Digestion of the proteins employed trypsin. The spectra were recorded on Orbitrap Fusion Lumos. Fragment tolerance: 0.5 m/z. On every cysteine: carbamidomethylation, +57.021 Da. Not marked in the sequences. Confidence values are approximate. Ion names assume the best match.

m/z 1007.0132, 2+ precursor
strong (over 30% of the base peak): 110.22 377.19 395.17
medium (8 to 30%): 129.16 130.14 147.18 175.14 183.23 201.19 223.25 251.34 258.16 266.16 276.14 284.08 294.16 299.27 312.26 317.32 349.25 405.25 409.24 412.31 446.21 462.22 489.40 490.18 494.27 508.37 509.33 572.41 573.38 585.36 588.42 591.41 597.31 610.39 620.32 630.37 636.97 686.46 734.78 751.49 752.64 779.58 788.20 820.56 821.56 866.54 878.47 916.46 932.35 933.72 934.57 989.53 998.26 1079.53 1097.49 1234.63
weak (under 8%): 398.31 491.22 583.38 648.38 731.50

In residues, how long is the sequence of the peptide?
Residue count: 17.

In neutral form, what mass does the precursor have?
Neutral mass: 2012.012 Da; formula: (m/z − 1.00728) × 2.

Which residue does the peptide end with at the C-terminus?
Lysine, K.

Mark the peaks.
{"y1": 147.18, "y2": 294.16, "y4": 509.33, "y5": 610.39, "y7": 820.56, "y8": 934.57, "y9": 1097.49, "y10": 1234.63, "b2": 258.16, "b4": 508.37, "b7": 779.58, "b8": 916.46, "b9": 1079.53, "y1-H2O": 129.16, "y2-H2O": 276.14, "b3-H2O": 377.19, "b5-H2O": 591.41, "b6-H2O": 648.38, "a7": 751.49, "b3 or y3": 395.17, "prec-H2O^2": 998.26, "imm. H": 110.22, "y7 iso1": 821.56}

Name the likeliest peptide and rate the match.
EQHITGLHYNPITNTFK
Confidence in the match: good, 85%
Alternatives: EQHITGLHYNPITTNFK [speculative, 15%]
These differ by one swap of neighbours.

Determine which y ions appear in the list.
y1, y2, y4, y5, y7, y8, y9 and y10.

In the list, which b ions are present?
b2, b4, b7, b8 and b9.

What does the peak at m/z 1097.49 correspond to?
Ion: y9. m/z: 1097.49. Corresponds to the last 9 residues (YNPITNTFK), charge 1+.